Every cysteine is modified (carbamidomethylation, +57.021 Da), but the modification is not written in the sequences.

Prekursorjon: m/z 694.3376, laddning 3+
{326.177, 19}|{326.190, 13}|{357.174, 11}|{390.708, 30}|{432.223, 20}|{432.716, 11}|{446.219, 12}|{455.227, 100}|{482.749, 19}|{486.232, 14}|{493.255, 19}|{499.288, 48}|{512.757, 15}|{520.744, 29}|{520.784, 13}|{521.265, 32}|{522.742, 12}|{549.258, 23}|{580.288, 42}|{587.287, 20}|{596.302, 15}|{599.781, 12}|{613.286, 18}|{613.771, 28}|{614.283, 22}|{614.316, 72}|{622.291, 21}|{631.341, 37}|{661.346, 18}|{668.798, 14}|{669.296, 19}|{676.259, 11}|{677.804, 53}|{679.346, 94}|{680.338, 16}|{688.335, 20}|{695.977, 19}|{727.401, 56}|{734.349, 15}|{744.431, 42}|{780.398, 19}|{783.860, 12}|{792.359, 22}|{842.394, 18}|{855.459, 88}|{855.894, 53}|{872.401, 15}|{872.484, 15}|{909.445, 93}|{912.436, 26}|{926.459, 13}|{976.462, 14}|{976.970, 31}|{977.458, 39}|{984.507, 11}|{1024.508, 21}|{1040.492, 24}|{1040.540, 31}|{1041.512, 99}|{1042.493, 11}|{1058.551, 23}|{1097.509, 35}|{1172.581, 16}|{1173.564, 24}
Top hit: KHQDAVTEMGEQIDQLQ[-17.0265]K
Assignment confidence: 0.70
Labelled peaks:
{326.177, 19} none|{326.190, 13} none|{357.174, 11} none|{390.708, 30} b7++|{432.223, 20} none|{432.716, 11} none|{446.219, 12} b8-H2O++|{455.227, 100} b8++|{482.749, 19} none|{486.232, 14} none|{493.255, 19} none|{499.288, 48} y4|{512.757, 15} y9-NH3++|{520.744, 29} b9++|{520.784, 13} none|{521.265, 32} y9++|{522.742, 12} none|{549.258, 23} b10++|{580.288, 42} b5|{587.287, 20} none|{596.302, 15} y5-H2O|{599.781, 12} none|{613.286, 18} none|{613.771, 28} b11++|{614.283, 22} none|{614.316, 72} y5|{622.291, 21} none|{631.341, 37} none|{661.346, 18} b6-H2O|{668.798, 14} b12-H2O++|{669.296, 19} b12-NH3++|{676.259, 11} none|{677.804, 53} b12++|{679.346, 94} b6|{680.338, 16} none|{688.335, 20} prec-H2O+++|{695.977, 19} none|{727.401, 56} y6|{734.349, 15} b13++|{744.431, 42} none|{780.398, 19} b7|{783.860, 12} none|{792.359, 22} none|{842.394, 18} none|{855.459, 88} y7|{855.894, 53} b15++|{872.401, 15} none|{872.484, 15} none|{909.445, 93} b8|{912.436, 26} b16++|{926.459, 13} none|{976.462, 14} none|{976.970, 31} y17++|{977.458, 39} none|{984.507, 11} y8|{1024.508, 21} y9-NH3|{1040.492, 24} b9|{1040.540, 31} none|{1041.512, 99} y9|{1042.493, 11} none|{1058.551, 23} none|{1097.509, 35} b10|{1172.581, 16} y10|{1173.564, 24} none

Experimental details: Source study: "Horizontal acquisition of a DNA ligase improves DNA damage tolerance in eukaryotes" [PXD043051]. The origin of the sample is Adineta vaga. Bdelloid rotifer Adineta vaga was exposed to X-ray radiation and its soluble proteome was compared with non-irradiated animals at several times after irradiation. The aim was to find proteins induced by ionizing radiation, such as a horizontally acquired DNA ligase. The sample was digested using trypsin. The instrument used was timsTOF Pro.